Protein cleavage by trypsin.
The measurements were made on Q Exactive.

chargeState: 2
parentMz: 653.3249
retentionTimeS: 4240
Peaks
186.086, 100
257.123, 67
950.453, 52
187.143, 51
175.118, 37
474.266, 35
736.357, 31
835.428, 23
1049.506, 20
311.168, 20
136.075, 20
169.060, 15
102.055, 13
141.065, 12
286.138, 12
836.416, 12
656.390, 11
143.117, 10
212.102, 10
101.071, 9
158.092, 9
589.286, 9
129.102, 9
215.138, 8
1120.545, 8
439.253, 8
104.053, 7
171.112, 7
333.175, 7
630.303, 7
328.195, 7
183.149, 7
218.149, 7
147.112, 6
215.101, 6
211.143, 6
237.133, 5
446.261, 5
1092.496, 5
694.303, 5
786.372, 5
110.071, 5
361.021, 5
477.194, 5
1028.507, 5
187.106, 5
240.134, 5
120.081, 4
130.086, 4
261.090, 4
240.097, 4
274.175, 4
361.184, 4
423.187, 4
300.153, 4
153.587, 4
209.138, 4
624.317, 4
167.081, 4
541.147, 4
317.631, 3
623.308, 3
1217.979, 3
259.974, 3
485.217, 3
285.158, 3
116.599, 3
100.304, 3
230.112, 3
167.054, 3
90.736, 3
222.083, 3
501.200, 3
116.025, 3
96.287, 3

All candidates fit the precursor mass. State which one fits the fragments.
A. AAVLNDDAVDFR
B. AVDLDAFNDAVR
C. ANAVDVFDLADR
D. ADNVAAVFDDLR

C fits best. Matches (b and y ions) = 1 for A, 4 for B, 11 for C and 2 for D.

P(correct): 99%
Peaks accounted for:
175.118 y1
361.184 y3
474.266 y4
589.286 y5
736.357 y6
835.428 y7
950.453 y8
1049.506 y9
1120.545 y10
186.086 b2
257.123 b3
169.060 b2-17
240.097 b3-17
158.092 a2
143.117 internal-AV-28
171.112 internal-AV
187.106 internal-VD-28
215.101 internal-VD
286.138 internal-AVD
300.153 internal-DLA
477.194 internal-DVFD
120.081 F immonium